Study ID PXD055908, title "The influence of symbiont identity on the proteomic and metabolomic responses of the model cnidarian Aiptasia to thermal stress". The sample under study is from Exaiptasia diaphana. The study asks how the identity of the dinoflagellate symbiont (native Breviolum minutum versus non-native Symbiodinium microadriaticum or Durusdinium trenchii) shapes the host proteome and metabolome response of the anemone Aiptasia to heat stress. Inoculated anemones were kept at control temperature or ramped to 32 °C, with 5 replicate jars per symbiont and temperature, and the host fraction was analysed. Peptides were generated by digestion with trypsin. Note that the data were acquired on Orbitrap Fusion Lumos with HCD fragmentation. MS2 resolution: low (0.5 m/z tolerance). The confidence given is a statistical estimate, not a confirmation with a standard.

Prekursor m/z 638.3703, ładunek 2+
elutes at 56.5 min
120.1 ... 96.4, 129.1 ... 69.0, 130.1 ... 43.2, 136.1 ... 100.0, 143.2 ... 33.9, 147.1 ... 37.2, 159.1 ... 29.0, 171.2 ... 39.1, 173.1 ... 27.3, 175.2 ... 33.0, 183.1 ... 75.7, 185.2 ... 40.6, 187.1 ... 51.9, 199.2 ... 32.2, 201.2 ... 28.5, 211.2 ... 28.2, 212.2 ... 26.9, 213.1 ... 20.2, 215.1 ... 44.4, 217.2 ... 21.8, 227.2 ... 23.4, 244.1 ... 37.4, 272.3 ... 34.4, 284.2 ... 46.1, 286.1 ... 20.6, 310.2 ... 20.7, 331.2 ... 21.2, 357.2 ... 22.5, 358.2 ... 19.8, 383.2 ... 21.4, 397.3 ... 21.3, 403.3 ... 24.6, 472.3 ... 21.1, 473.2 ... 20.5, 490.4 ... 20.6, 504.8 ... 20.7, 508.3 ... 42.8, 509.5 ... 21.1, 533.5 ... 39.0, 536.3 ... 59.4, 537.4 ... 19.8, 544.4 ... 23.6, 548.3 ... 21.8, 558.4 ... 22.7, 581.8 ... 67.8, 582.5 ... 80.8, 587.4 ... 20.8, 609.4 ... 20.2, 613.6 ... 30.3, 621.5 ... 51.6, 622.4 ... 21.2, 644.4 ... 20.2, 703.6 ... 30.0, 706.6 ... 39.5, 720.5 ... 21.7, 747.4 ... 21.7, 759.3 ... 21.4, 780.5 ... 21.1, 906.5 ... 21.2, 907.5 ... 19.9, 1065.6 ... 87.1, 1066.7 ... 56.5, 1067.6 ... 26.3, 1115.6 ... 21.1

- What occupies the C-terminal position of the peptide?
  Lysine, written K.

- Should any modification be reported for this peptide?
  No, nothing to report.

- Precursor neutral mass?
  Mass (neutral) 1274.726 Da, computed as (m/z − 1.00728) × 2.

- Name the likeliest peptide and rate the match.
  LPPTSPLLFYK [99%]

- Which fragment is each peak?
  120.1 = imm(F), 129.1 = y1-H2O, 136.1 = imm(Y), 147.1 = y1, 183.1 = a2, 211.2 = b2, 310.2 = y2, 533.5 = y9++, 581.8 = y10++, 706.6 = b7, 780.5 = y6, 1065.6 = y9, 1066.7 = y9 isotope

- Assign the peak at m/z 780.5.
  That's y6 at m/z 780.5, in other words the last 6 residues (PLLFYK), charge 1+.